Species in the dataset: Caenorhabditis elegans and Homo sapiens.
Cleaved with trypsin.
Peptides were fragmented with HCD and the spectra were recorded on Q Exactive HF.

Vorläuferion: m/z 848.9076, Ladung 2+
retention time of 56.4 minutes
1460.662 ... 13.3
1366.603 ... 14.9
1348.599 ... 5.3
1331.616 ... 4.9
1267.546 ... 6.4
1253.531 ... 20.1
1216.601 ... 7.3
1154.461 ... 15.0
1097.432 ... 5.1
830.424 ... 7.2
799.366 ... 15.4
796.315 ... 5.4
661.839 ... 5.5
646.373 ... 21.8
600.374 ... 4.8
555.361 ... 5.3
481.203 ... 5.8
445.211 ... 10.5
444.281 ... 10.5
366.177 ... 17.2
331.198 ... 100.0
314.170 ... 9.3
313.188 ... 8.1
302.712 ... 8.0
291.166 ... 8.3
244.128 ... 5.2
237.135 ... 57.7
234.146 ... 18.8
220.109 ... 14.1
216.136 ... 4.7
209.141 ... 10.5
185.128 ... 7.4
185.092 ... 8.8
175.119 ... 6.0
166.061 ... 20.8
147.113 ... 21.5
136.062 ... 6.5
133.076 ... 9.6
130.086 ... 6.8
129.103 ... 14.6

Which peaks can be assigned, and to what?
- 331.20: y3
- 237.14: b2
- 147.11: y1
- 1253.53: b12
- 234.15: y2
- 366.18: b3
- 799.37: y15(2+)
- 1154.46: b11
- 1366.60: b13
- 129.10: y1-H2O
- 1460.66: y14
- 444.28: y4
- 209.14: a2
- 314.17: y3-NH3
- 185.09: int(PS)
- 313.19: y3-H2O
- 1216.60: y12
- 130.09: y1-NH3
- 481.20: b4
- 796.32: b7
- 1348.60: b13-H2O
- 1097.43: b10
- 1331.62: y13
- 600.37: y6
- 216.14: y2-H2O

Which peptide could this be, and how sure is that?
VHEN(deam)GEETAEGVIPSK
Chance of being right: 99%
Could also be: none found

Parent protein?
Disks large homolog 1 (dlg-1, G5ECY0, Caenorhabditis elegans), residues 668 to 683.

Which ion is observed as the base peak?
m/z 331.198 represents y3, namely the last 3 residues (PSK), charge 1+.

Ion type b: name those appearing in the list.
b2, b3, b4, b7, b10, b11, b12 and b13.

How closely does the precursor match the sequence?
The m/z calculates to 848.9049, so the error is +3.2 ppm.